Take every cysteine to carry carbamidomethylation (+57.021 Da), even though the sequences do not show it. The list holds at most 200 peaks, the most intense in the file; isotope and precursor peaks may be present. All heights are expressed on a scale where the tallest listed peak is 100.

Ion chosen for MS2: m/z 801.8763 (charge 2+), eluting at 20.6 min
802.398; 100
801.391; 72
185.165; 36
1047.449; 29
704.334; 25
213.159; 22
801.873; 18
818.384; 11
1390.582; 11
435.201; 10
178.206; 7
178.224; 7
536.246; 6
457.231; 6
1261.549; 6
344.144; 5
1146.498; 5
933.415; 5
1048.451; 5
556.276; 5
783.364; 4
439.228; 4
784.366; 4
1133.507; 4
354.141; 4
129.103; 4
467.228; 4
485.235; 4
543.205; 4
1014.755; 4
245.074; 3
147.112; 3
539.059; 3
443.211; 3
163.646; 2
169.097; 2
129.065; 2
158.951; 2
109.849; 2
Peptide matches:
1. IVEDVNDNPATCQK (99%)
Calculated mass: 1601.7355 Da
Share of listed intensity explained: 49%
Order taken from the database: I1-V2, P9-A10, C12-Q13
Fragment matches:
m/z 147.112: y1 +K
m/z 435.201: y3 +CQ
m/z 536.246: y4 +T
m/z 704.334: y6 +PA
m/z 818.384: y7 +N
m/z 933.415: y8 +D
m/z 1047.449: y9 +N
m/z 1146.498: y10 +V
m/z 1261.549: y11 +D
m/z 1390.582: y12 +E
m/z 213.159: b2 +IV
m/z 457.231: b4 +ED
m/z 129.103: y1-H2O
m/z 439.228: b4-H2O
m/z 185.165: a2
m/z 801.873: prec++
m/z 169.097: internal PA
m/z 245.074: internal ED
m/z 344.144: internal VED
m/z 443.211: internal VEDV
m/z 1048.451: y9 isotope

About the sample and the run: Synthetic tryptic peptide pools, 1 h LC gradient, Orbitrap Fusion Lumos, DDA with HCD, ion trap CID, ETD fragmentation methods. Sample conditions: run type: standard; material: synthetic tryptic peptide pool. Fragmentation used: HCD. Sample: chemically synthesised peptides.